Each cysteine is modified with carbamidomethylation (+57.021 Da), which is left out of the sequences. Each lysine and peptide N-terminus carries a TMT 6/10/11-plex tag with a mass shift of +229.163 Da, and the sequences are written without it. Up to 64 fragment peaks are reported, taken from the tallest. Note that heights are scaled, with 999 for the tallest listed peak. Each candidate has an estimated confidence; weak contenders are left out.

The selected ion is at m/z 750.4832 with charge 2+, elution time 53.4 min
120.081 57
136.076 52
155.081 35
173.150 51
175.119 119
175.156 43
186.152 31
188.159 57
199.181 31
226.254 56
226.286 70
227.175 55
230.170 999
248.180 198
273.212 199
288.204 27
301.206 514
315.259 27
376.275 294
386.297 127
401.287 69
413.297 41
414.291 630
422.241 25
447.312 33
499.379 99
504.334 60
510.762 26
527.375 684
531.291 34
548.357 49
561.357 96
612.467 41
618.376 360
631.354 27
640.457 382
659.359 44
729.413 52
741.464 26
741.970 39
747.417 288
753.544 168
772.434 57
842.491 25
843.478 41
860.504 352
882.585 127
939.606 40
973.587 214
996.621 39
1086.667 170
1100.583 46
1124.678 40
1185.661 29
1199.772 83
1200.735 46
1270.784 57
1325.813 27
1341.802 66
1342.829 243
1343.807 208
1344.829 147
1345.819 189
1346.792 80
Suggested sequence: ALLILEGGQK
Conf.: almost certain, 99%
Other possibilities: none in contention
PTMs: only the fixed ones
Molecular formula: C63[13C]8H124N14[15N]2O18
Monoisotopic mass: 1498.9489 Da
Error: +2.0 ppm
Share of listed intensity explained: 72%
Backbone bonds with an ion: 9 of 9
Species: Homo sapiens
Measured neutral mass: 1498.952 Da
Residues the ladder does not order: none
Assigned peaks: y1 at 376.28; y2 at 504.33; y3 at 561.36; y4 at 618.38; y5 at 747.42; y6 at 860.50; y7 at 973.59; y8 at 1086.67; b1 at 301.21; b2 at 414.29; b3 at 527.38; b4 at 640.46; b5 at 753.54; b6 at 882.59; b7 at 939.61; b8 at 996.62; b9 at 1124.68; y5-H2O at 729.41; y6-H2O at 842.49; y6-NH3 at 843.48; y6-NH3++ at 422.24; a1 at 273.21; a2 at 386.30; a3 at 499.38; a4 at 612.47; parent-NH3++ at 741.97; int(LL-CO) at 199.18; int(LL) at 227.18; tag ion at 230.17

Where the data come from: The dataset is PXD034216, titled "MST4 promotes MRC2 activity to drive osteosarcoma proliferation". In terms of species, the sample is from Homo sapiens. Conditions of this sample: strain: SaOS-2; material: osteosarcoma cells; tmt mix: MST4 overexpression and empty vector control, three replicates each. Protease for the digest: trypsin. Acquired on Orbitrap Fusion with HCD.